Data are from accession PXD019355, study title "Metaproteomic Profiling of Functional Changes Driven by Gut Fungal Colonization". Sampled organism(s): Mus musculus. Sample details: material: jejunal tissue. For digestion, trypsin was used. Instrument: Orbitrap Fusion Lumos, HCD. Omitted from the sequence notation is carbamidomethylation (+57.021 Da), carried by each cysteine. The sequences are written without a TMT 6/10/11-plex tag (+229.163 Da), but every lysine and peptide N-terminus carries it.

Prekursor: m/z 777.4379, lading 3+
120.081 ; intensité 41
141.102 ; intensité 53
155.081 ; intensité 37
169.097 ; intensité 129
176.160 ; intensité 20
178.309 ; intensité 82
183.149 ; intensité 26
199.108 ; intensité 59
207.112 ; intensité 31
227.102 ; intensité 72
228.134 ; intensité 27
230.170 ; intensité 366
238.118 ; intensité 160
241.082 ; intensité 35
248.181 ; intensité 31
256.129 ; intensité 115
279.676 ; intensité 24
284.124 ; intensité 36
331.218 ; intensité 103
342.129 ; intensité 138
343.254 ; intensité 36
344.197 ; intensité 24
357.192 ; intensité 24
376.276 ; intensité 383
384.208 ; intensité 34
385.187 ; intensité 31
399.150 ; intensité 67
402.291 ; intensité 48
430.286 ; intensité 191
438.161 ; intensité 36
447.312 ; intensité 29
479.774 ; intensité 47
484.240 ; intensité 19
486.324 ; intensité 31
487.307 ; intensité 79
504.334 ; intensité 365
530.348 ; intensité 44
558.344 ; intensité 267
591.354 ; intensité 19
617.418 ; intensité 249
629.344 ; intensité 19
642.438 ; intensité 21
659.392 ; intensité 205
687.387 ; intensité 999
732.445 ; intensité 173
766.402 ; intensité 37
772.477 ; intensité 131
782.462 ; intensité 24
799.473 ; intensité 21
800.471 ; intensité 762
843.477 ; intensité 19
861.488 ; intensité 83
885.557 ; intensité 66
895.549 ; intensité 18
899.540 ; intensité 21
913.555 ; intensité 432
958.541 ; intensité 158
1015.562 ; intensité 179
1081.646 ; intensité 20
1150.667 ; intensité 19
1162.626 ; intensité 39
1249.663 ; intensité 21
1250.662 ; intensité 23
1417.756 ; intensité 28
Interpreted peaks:
mz,ion
376.276,y(1)
504.334,y(2)
617.418,y(3)
732.445,y(4)
861.488,y(5)
958.541,y(6)
479.774,y(6)++
1015.562,y(7)
1162.626,y(8)
1249.663,y(9)
1417.756,y(11)
331.218,b(1)
430.286,b(2)
558.344,b(3)
687.387,b(4)
800.471,b(5)
913.555,b(6)
1081.646,b(8)
486.324,y(2)-H2O
487.307,y(2)-NH3
843.477,y(5)-H2O
782.462,b(5)-H2O
895.549,b(6)-H2O
1150.667,b(9)-H2O
402.291,a(2)
530.348,a(3)
659.392,a(4)
772.477,a(5)
885.557,a(6)
141.102,int. PA-CO
155.081,int. GP
169.097,int. PA
199.108,int. PE-CO
227.102,int. PE
228.134,int. VQ
238.118,int. PAS-H2O
256.129,int. PAS
284.124,int. GPE
342.129,int. PED
399.150,int. GPED
120.081,imm. F
230.170,intact tag
1250.662,y(9) 13C
Candidate peptides:
1) TVQELLPASFGPEDLQK [0.99]
Modifications: only the fixed ones
Calculated mass: 2329.2935 Da
Error: -0.7 ppm
Share of listed intensity explained: 91%
Cleavages seen: 15 of 16
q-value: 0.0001
Protein's organism: Mus musculus
Observed mass: 2329.292 Da